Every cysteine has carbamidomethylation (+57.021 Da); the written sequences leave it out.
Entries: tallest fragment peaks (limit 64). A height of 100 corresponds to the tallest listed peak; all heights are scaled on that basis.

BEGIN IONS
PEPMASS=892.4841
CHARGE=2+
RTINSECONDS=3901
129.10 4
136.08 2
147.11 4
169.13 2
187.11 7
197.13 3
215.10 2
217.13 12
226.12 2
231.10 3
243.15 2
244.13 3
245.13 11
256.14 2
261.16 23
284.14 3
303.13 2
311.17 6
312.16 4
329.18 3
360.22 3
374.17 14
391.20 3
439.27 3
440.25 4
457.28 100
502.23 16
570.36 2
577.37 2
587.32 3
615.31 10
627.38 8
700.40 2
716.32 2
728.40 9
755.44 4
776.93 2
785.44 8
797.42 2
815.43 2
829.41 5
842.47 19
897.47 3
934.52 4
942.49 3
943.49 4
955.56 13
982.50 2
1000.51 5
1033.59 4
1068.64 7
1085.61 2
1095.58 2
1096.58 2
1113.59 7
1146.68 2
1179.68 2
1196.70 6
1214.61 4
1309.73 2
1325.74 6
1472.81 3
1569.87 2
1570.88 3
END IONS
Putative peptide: DVPFEQLLSQGIPVNK
Probability correct: 0.99
Mods: none; Molecular formula: C81H130N20O25; Monoisotopic mass: 1782.9516 Da; Share of listed intensity explained: 84%; Bonds covered: 14 of 15; Protein: Sll1049 protein (sll1049, P72653); Protein positions: 520-535; Protein's organism: Synechocystis sp.; Neutral mass: 1782.954 Da
Fragment assignments:
* 129.10 = y1-H2O
* 147.11 = y1
* 169.13 = internal VP-CO
* 187.11 = a2
* 197.13 = internal VP
* 215.10 = b2
* 217.13 = internal PF-CO
* 243.15 = y2-H2O
* 244.13 = y2-NH3
* 245.13 = internal PF
* 261.16 = y2
* 311.17 = internal PVN
* 312.16 = b3
* 329.18 = internal LSQ
* 360.22 = y3
* 374.17 = internal PFE
* 439.27 = y4-H2O
* 440.25 = y4-NH3
* 457.28 = y4
* 502.23 = internal PFEQ
* 570.36 = y5
* 615.31 = internal PFEQL
* 627.38 = y6
* 716.32 = b6
* 728.40 = y13-NH3++
* 755.44 = y7
* 776.93 = y14-NH3++
* 785.44 = y14++
* 829.41 = b7
* 842.47 = y8
* 942.49 = b8
* 955.56 = y9
* 1068.64 = y10
* 1179.68 = y11-NH3
* 1196.70 = y11
* 1214.61 = b11
* 1325.74 = y12
* 1472.81 = y13
* 1569.87 = y14
* 1570.88 = y14 13C

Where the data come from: The sample was prepared from Synechocystis sp. PCC 6803 substr. GT-I. Recorded for this sample: strain: PCC 6803 substrain GT-I; material: cells; medium: BG-11; setting: turbidostat photobioreactor, artificial day-night light regime, 7% CO2. The protein sample was treated with trypsin for digestion. The fragmentation method was HCD, and the measurements were made on Q Exactive HF.